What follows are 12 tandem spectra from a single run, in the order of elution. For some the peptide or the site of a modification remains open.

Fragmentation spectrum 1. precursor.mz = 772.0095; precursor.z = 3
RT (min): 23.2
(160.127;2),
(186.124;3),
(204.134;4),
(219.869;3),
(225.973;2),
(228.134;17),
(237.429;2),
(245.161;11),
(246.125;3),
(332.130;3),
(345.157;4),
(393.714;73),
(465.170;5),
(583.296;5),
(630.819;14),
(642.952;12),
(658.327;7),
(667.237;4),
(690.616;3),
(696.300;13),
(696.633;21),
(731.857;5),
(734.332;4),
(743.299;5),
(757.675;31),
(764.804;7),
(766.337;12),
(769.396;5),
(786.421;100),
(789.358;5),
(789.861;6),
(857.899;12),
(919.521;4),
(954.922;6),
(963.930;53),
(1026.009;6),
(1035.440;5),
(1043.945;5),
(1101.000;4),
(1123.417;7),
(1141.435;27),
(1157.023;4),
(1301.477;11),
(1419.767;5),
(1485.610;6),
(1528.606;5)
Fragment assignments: 204.134: y2 +GK | 786.421: y7 | 393.714: y7++ | 630.819: y12++ | 731.857: y14++ +SD | 789.358: y15++ +D | 857.899: y16++ +H | 963.930: y18++ +PD | 642.952: y18+++ | 1043.945: y19++ +C[Carbamidomethyl] | 696.300: y19+++ | 228.134: b2 +[Carbamyl]-AL | 1528.606: b14 | 764.804: b14++ | 186.124: y2-H2O | 769.396: y7-NH3 | 954.922: y18-H2O++ | 1035.440: y19-NH3++ | 1123.417: b10-H2O | 766.337: prec-NH3+++ | 465.170: int(PDHD) | 583.296: int(PRNSQ) | 667.237: int(PDHDSD) | 696.633: y19+++ 13C | 789.861: y15++ 13C
Candidate: [Carbamyl]-ALC[Carbamidomethyl]PDHDSDSSGKDPRNSQGK (90%)
Formula: C90H144N32O38S; Cleavages seen: 8 of 20

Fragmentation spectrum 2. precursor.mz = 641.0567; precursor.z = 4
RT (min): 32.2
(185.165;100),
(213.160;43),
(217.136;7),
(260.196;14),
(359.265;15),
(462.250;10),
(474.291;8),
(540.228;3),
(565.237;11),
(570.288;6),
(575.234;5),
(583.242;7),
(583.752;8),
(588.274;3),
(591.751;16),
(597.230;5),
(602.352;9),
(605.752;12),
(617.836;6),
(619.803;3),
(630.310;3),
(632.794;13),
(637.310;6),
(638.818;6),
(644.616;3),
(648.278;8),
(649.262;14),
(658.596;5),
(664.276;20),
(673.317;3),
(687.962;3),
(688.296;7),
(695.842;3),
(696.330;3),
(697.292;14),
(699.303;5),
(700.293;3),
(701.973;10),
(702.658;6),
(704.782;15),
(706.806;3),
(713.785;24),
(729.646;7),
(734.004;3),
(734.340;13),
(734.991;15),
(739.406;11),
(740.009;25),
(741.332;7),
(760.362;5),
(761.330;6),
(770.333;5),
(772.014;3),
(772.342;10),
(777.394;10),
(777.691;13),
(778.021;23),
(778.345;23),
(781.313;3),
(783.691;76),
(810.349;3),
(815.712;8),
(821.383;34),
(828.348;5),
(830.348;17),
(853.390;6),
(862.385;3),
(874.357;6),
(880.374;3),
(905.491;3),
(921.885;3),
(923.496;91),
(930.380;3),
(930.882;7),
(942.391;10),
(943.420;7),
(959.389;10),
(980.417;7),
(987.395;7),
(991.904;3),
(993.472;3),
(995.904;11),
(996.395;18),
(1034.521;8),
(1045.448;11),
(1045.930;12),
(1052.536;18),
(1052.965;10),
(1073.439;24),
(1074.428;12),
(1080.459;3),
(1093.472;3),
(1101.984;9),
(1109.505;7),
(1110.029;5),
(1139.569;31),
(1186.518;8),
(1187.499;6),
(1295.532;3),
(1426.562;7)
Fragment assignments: 260.196: y2 +IK | 359.265: y3 +V | 474.291: y4 +D | 602.352: y5 +Q | 739.406: y6 +H | 923.496: y8 +PS | 462.250: y8++ | 1052.536: y9 +E | 1139.569: y10 +S | 570.288: y10++ | 638.818: y11++ +H | 695.842: y12++ +N | 760.362: y13++ +E | 1109.505: y19++ | 740.009: y19+++ | 783.691: y20+++ +M | 821.383: y21+++ +L | 213.160: b2 +VL | 1101.984: b19++ | 734.991: b19+++ | 905.491: y8-H2O | 1034.521: y9-H2O | 630.310: y11-NH3++ | 1093.472: b19-NH3++ | 185.165: a2 | 565.237: int(PSHQD)
Candidate: VLMNSERPDENHSEPSHQDVIK (99%)
Formula: C106H169N33O39S; Cleavages seen: 14 of 21

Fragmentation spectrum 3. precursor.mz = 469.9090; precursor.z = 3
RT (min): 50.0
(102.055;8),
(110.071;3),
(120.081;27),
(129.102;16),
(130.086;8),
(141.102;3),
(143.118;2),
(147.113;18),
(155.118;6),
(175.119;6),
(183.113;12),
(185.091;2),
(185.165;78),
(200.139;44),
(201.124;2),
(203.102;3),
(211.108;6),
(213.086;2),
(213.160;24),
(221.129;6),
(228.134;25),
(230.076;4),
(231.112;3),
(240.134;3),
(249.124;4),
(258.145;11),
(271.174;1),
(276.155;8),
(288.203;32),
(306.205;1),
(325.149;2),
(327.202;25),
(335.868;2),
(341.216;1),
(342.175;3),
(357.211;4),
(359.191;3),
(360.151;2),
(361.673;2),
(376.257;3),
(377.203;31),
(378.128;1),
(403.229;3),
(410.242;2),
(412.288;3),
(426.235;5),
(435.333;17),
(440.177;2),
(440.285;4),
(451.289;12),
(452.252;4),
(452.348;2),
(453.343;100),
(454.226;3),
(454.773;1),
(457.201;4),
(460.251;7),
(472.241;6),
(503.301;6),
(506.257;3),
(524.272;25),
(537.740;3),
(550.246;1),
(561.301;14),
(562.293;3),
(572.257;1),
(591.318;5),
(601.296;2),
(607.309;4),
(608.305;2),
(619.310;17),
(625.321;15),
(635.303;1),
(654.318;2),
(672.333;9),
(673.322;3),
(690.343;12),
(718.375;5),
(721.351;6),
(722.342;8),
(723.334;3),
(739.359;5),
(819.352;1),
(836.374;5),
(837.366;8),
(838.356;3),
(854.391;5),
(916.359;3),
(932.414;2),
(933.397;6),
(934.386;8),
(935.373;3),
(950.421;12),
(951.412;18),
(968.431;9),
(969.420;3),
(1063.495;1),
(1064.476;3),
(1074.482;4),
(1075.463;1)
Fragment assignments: 147.113: y1 +K | 276.155: y2 +E | 377.203: y3 +T | 524.272: y4 +F | 625.321: y5 +T | 739.359: y6 +N | 854.391: y7 +D | 968.431: y8 +N | 213.160: b2 +VI | 327.202: b3 +N | 440.285: b4 +L | 129.102: y1-H2O | 130.086: y1-NH3 | 258.145: y2-H2O | 359.191: y3-H2O | 506.257: y4-H2O | 607.309: y5-H2O | 721.351: y6-H2O | 722.342: y6-NH3 | 361.673: y6-NH3++ | 836.374: y7-H2O | 837.366: y7-NH3 | 950.421: y8-H2O | 951.412: y8-NH3 | 1063.495: y9-H2O | 185.165: a2 | 200.139: int(IN-CO) | 221.129: int(TF-CO) | 228.134: int(IN) | 230.076: int(ND) | 231.112: int(TF-H2O) | 249.124: int(TF) | 341.216: int(INL) | 342.175: int(NLN) | 457.201: int(NLND) | 102.055: imm. E | 120.081: imm. F
Candidate: VINLNDNTFTEK (99%)
Formula: C61H98N16O22; Cleavages seen: 10 of 11

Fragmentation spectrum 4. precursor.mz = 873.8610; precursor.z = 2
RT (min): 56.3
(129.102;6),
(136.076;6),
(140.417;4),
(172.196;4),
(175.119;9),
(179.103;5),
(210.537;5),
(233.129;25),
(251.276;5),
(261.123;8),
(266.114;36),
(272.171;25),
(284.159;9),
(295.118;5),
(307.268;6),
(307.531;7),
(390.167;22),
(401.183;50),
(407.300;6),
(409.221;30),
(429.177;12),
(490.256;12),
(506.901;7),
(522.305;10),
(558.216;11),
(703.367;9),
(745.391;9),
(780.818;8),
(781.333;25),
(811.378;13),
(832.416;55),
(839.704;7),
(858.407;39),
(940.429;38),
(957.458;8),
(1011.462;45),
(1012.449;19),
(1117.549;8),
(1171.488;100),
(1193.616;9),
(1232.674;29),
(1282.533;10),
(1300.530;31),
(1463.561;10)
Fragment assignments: 175.119: y1 +R | 409.221: y3 +SF | 522.305: y4 +I | 811.378: y6 +C[Carbamidomethyl]E | 940.429: y7 +E | 1011.462: y8 +A | 1171.488: y9 +C[Carbamidomethyl] | 1300.530: y10 +E | 1282.533: y10-H2O | 266.114: b3-H2O | 429.177: b4-H2O | 558.216: b5-H2O | 233.129: int(PY-CO) | 261.123: int(PY) | 390.167: int(PYE) | 136.076: imm. Y
Candidate: EGPYEC[Carbamidomethyl]AEC[Carbamidomethyl]EISFR (99%)
Formula: C73H107N19O27S2; Cleavages seen: 8 of 13

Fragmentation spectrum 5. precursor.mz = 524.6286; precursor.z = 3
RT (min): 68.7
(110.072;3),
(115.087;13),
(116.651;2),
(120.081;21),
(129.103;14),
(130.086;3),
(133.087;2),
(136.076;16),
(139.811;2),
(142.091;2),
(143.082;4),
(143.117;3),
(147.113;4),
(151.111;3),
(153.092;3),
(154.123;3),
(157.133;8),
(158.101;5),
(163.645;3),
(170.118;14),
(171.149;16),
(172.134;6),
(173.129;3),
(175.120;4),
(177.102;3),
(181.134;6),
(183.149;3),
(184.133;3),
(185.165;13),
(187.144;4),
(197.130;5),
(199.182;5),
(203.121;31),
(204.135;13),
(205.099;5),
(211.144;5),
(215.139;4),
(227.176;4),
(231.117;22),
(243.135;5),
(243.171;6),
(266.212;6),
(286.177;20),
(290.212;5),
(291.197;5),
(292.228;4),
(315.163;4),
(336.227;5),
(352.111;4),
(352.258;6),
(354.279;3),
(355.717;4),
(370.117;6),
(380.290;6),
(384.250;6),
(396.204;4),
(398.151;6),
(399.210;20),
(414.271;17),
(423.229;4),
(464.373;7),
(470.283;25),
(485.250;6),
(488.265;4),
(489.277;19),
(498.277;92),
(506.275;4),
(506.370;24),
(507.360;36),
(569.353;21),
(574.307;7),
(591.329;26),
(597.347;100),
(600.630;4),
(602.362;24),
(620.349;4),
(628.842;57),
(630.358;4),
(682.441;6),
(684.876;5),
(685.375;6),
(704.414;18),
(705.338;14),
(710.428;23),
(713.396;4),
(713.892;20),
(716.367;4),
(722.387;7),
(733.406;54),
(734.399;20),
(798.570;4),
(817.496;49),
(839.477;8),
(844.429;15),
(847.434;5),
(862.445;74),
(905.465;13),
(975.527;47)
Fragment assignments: 147.113: y1 +K | 204.135: y2 +G | 489.277: y4 +RE | 602.362: y5 +I | 733.406: y6 +M | 862.445: y7 +E | 975.527: y8 +L | 488.265: y8++ | 399.210: b4 | 498.277: b5 +V | 597.347: b6 +V | 710.428: b7 +L | 355.717: b7++ | 839.477: b8 +E | 620.349: b11++ +MIR | 684.876: b12++ +E | 713.396: b13++ +G | 129.103: y1-H2O | 130.086: y1-NH3 | 315.163: y3-H2O | 716.367: y6-NH3 | 844.429: y7-H2O | 470.283: a5 | 569.353: a6 | 115.087: int(AA-CO) | 143.082: int(AA) | 215.139: int(LE-CO) | 243.135: int(LE) | 685.375: b12++ 13C
Candidate: [Carbamyl]-RAAGVVLEMIREGK (99%)
Formula: C66H118N22O20S; Cleavages seen: 10 of 13

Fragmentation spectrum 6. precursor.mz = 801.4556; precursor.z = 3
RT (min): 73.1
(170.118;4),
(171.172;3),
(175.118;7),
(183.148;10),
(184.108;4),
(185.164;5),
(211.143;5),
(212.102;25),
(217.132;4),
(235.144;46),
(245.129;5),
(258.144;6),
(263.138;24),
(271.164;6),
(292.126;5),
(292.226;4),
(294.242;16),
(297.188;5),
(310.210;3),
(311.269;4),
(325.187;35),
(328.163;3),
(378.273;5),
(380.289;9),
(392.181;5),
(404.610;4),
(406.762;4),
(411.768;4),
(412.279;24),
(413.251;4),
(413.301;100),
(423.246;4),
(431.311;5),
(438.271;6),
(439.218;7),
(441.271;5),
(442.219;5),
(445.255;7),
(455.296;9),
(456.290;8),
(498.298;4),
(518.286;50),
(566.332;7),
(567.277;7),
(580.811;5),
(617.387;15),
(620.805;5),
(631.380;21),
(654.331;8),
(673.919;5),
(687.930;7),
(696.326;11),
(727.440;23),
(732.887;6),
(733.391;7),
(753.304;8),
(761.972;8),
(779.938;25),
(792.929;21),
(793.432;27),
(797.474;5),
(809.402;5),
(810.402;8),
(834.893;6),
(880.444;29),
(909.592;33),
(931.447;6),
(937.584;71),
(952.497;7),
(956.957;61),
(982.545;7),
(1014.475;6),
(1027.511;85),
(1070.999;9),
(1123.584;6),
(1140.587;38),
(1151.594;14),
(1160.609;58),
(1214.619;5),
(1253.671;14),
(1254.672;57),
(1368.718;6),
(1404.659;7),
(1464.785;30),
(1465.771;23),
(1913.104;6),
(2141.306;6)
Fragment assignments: 439.218: y3 +YEK | 567.277: y4 +Q | 696.326: y5 +E | 809.402: y6 +I | 880.444: y7 +A | 1027.511: y8 +F | 1140.587: y9 +I | 1253.671: y10 +L | 1464.785: y12 +PN | 732.887: y12++ | 498.298: b4 | 727.440: b6 +TK | 937.584: b8 +PI | 631.380: b11++ +PNL | 687.930: b12++ +I | 258.144: y2-H2O | 1123.584: y9-NH3 | 566.332: b10-NH3++ | 185.164: a2 | 909.592: a8 | 325.187: int(IPN) | 438.271: int(IPNL) | 733.391: y12++ 13C | 810.402: y6 13C | 1254.672: y10 13C
Candidate: VLRETKPIPNLIFAIEQYEK with an M+1 precursor (90%)
Formula: C112H181N27O31; Cleavages seen: 11 of 19

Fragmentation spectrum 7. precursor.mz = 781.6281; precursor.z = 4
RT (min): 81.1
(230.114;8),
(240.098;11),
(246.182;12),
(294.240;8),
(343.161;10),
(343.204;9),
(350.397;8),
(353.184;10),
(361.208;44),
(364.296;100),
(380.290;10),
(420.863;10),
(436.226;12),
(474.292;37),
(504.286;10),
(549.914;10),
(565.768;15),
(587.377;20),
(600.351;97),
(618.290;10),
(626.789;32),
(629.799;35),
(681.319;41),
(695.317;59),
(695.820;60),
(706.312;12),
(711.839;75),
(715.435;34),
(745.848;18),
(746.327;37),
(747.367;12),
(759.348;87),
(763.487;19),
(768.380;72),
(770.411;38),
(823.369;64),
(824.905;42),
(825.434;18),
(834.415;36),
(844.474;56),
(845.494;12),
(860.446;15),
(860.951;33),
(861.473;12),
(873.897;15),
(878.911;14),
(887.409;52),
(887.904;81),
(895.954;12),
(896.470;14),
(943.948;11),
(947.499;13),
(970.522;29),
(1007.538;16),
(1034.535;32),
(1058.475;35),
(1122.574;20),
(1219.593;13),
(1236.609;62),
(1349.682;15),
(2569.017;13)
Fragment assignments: 246.182: y2 +VK | 361.208: y3 +D | 474.292: y4 +L | 587.377: y5 +L | 715.435: y6 +Q | 844.474: y7 +E | 1007.538: y8 +Y | 1122.574: y9 +D | 1236.609: y10 +N | 1349.682: y11 +L | 746.327: b6 | 565.768: b9++ +IRD | 629.799: b10++ +Q | 695.317: b11++ +M | 759.348: b12++ +Q | 823.369: b13++ +Q | 887.409: b14++ +Q | 943.948: b15++ +L | 1058.475: b17++ +ND | 343.204: y3-H2O | 1219.593: y10-NH3 | 343.161: int(LND) | 695.820: b11++ 13C | 887.904: b14++ 13C
Candidate: EREMAEIRDQMQQQLNDYEQLLDVK with an M+1 precursor (90%)
Formula: C130H212N38O47S2; Cleavages seen: 16 of 24

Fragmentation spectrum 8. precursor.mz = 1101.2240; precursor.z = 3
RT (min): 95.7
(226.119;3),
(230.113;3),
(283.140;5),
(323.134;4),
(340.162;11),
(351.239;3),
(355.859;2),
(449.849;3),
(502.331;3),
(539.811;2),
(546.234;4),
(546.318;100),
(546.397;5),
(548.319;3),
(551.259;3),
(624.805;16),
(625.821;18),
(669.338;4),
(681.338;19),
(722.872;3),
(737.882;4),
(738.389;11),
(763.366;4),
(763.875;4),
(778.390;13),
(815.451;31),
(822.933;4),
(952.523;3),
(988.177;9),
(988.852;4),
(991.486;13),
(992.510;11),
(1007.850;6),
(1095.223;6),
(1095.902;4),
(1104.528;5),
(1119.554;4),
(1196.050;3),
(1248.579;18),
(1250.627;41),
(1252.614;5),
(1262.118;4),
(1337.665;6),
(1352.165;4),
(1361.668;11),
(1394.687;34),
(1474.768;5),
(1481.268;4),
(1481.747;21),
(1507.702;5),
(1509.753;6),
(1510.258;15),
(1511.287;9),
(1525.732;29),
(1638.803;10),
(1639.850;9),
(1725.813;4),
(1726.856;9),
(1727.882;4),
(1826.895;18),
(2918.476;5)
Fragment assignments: 502.331: y4 | 815.451: y7 +PSE | 952.523: y8 +H | 1250.627: y11 +PNS | 625.821: y11++ | 1337.665: y12 +S | 669.338: y12++ | 1394.687: y13 +G | 1525.732: y14 +M | 763.366: y14++ | 1638.803: y15 +I | 1826.895: y17 +TS | 1262.118: y23++ | 1481.268: y29++ | 1509.753: y30++ +G | 283.140: b3 +GPQ | 340.162: b4 +G | 551.259: b7 +PGG | 778.390: b10 +GGI | 991.486: b12 +NV | 1119.554: b13 +Q | 1248.579: b14 +E | 1361.668: b15 +I | 1474.768: b16 +L | 1507.702: y14-H2O | 323.134: b4-NH3 | 1095.223: prec-NH3+++ | 226.119: int(PQ) | 1510.258: y30++ 13C
Candidate: GPQGPGGGGINVQEILTSIMGSPNSHPSEELLK with an M+1 precursor (90%)
Formula: C141H230N40O49S; Cleavages seen: 17 of 32

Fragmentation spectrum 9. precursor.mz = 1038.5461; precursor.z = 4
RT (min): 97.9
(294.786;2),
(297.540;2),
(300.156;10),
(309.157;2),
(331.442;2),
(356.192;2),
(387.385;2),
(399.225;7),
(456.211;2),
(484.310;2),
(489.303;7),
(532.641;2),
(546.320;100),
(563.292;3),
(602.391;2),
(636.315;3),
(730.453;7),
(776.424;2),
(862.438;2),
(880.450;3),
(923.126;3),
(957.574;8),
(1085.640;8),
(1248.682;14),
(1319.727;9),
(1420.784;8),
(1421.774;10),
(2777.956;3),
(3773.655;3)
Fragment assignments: 489.303: y4 | 602.391: y5 +I | 730.453: y6 +Q | 957.574: y8 +NI | 1085.640: y9 +Q | 1248.682: y10 +Y | 1319.727: y11 +A | 1420.784: y12 +T | 300.156: b3 +AVE | 399.225: b4 +V | 356.192: int(QLN) | 456.211: int(PQTE)
Candidate: AVEVIQLNGPGVHTFTFPQTEFFAVTAYQNIQITQLK with an M+1 precursor (55%); alternatively AVEVIQLN[Deamidated]GPGVHTFTFPQTEFFAVTAYQNIQITQLK (25%)

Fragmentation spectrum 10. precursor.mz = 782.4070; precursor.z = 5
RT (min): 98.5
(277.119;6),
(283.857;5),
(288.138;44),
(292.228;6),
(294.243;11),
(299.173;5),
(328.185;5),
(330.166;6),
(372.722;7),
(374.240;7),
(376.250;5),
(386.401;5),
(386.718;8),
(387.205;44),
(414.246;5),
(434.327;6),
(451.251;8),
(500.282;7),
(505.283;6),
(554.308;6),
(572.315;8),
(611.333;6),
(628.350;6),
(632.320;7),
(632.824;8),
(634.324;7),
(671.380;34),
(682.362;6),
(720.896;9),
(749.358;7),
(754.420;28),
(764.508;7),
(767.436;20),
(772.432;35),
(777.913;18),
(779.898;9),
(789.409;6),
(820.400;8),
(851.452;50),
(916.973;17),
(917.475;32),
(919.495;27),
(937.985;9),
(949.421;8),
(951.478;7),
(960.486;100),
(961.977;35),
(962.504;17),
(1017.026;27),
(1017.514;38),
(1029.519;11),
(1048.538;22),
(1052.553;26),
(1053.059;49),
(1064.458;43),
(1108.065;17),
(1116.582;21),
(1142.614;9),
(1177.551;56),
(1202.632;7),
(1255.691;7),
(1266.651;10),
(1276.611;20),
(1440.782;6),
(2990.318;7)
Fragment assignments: 611.333: y5 | 767.436: y6 +R | 1029.519: y8 +FD | 1142.614: y9 +L | 1255.691: y10 +L | 628.350: y10++ | 1440.782: y12 +GQ | 720.896: y12++ | 777.913: y13++ +N | 851.452: y14++ +F | 916.973: y15++ +M | 960.486: y16++ +S | 1017.026: y17++ +I | 1052.553: y18++ +A | 1116.582: y19++ +Q | 414.246: b4 | 572.315: b6 +GT | 671.380: b7 +V | 772.432: b8 +T | 386.718: b8++ | 919.495: b9 +F | 1048.538: b10 +E | 632.320: b12++ +QS | 937.985: b18++ | 951.478: y16-H2O++ | 1108.065: y19-NH3++ | 554.308: b6-H2O | 754.420: b8-H2O | 451.251: b9-H2O++ | 779.898: b15-H2O++ | 277.119: int(FE) | 299.173: int(AVQ) | 330.166: int(SIE) | 632.824: b12++ 13C | 917.475: y15++ 13C | 1053.059: y18++ 13C
Candidate: SRGIGTVTFEQSIEAVQAISMFNGQLLFDRPMHVK with an M+1 precursor (90%)
Formula: C173H276N48O51S2; Cleavages seen: 20 of 34

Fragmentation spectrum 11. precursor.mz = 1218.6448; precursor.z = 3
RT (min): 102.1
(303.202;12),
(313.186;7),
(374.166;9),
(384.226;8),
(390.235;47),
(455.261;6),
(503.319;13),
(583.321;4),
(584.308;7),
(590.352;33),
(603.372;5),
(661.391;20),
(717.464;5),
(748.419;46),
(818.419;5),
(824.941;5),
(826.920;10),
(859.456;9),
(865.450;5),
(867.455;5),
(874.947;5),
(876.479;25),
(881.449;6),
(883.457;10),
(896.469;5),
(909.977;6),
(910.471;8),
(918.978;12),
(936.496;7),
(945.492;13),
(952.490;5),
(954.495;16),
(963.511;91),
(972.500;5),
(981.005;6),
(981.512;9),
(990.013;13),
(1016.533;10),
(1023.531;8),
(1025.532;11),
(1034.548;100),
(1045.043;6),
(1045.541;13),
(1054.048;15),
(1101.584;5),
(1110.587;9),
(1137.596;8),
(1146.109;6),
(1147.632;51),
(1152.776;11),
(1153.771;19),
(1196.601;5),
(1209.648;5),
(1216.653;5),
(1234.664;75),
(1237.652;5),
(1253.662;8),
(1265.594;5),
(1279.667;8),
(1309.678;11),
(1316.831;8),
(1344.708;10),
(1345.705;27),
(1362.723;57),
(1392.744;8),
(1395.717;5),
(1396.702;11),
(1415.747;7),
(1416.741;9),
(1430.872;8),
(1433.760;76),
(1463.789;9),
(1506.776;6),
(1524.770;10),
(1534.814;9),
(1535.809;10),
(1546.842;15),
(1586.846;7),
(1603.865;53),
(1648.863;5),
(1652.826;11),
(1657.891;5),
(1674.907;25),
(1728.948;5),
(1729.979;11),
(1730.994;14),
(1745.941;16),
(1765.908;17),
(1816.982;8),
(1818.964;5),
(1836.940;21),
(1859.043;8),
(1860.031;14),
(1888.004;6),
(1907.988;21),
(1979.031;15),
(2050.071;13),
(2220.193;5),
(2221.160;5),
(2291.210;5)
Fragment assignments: 303.202: y3 +GVK | 390.235: y4 +S | 503.319: y5 +I | 590.352: y6 +S | 661.391: y7 +A | 748.419: y8 +S | 876.479: y9 +Q | 963.511: y10 +S | 1034.548: y11 +A | 1147.632: y12 +L | 1234.664: y13 +S | 1362.723: y14 +Q | 1433.760: y15 +A | 1546.842: y16 +L | 1603.865: y17 +G | 1674.907: y18 +A | 1745.941: y19 +A | 1816.982: y20 +A | 1888.004: y21 +A | 374.166: b4 | 584.308: b6 +PL | 972.500: b10 | 1196.601: b12 +SH | 1309.678: b13 +L | 1396.702: b14 +S | 1524.770: b15 +Q | 1652.826: b16 +Q | 826.920: b16++ | 1765.908: b17 +L | 883.457: b17++ | 1836.940: b18 +A | 918.978: b18++ | 1907.988: b19 +A | 954.495: b19++ | 1979.031: b20 +A | 990.013: b20++ | 2050.071: b21 +A | 1025.532: b21++ | 1054.048: b22++ +G | 1110.587: b23++ +L | 2291.210: b24 +A | 1146.109: b24++ | 1253.662: b26++ +QS | 1345.705: b28++ +LA | 859.456: y9-NH3 | 945.492: y10-H2O | 1016.533: y11-H2O | 1216.653: y13-H2O | 1344.708: y14-H2O | 1415.747: y15-H2O | 1416.741: y15-NH3 | 1586.846: y17-NH3 | 1657.891: y18-NH3 | 867.455: b9-H2O | 874.947: b17-NH3++ | 909.977: b18-H2O++ | 910.471: b18-NH3++ | 981.005: b20-H2O++ | 981.512: b20-NH3++ | 1045.043: b22-H2O++ | 1045.541: b22-NH3++ | 1101.584: b23-H2O++ | 1137.596: b24-NH3++ | 313.186: int(QLA) | 384.226: int(QLAA)
Candidate: TSANPLSTLSSHLSQQLAAAAGLAQSLASQSASISGVK with an M+1 precursor (90%)
Formula: C154H262N46O56; Cleavages seen: 27 of 37

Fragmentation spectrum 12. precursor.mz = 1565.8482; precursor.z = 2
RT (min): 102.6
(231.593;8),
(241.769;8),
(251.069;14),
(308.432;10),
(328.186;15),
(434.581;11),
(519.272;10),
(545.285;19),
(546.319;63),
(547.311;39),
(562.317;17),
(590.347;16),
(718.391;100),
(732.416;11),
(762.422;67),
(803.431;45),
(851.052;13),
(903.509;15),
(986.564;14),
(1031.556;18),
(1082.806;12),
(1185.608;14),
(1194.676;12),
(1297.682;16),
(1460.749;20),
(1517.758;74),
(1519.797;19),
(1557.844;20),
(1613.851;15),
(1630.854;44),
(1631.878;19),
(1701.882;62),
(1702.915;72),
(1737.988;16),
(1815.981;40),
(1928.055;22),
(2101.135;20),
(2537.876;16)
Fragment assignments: 986.564: y10 | 1297.682: y13 +SHS | 1460.749: y14 +Y | 1517.758: y15 +G | 1630.854: y16 +L | 1701.882: y17 +A | 1928.055: y19 +LL | 328.186: b3 +DVL | 803.431: b7 | 1185.608: b11-H2O | 1815.981: b17-H2O
Candidate: DVLFSQLVETALLALGYSHSSAAQAQGIIK (90%)
Formula: C141H228N36O44; Cleavages seen: 9 of 29

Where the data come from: Species: Homo sapiens. The proteins were cleaved with trypsin. Fragment ions were generated by HCD.